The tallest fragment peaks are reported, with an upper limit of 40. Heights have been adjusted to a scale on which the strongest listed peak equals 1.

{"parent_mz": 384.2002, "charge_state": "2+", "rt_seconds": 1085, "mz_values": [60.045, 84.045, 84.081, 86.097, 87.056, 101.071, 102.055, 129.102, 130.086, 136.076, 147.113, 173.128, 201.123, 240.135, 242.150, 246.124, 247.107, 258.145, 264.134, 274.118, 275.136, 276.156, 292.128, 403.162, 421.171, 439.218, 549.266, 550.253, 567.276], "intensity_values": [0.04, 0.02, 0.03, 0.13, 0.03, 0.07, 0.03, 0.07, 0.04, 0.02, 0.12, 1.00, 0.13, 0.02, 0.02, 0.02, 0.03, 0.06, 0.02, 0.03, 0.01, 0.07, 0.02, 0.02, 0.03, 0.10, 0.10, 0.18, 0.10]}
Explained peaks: 147.113 [y1 +K]; 276.156 [y2 +E]; 439.218 [y3 +Y]; 567.276 [y5 +GA]; 201.123 [b2 +TV]; 258.145 [b3 +G]; 129.102 [y1-H2O]; 130.086 [y1-NH3]; 549.266 [y5-H2O]; 550.253 [y5-NH3]; 275.136 [y5-H2O²⁺]; 240.135 [b3-H2O]; 173.128 [a2]; 292.128 [internal GAY]; 421.171 [internal GAYE]; 84.045 [immonium E-H2O]; 84.081 [immonium K-NH3]; 102.055 [immonium E]; 136.076 [immonium Y]
Leading candidate: TVGAYEK
Estimated confidence: almost certain
Next best: none
Formula: C34H54N8O12; Theoretical neutral mass: 766.3861 Da; Error: -0.4 ppm; Bond coverage: 5 of 6; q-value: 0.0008

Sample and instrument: Protease for the digest: trypsin.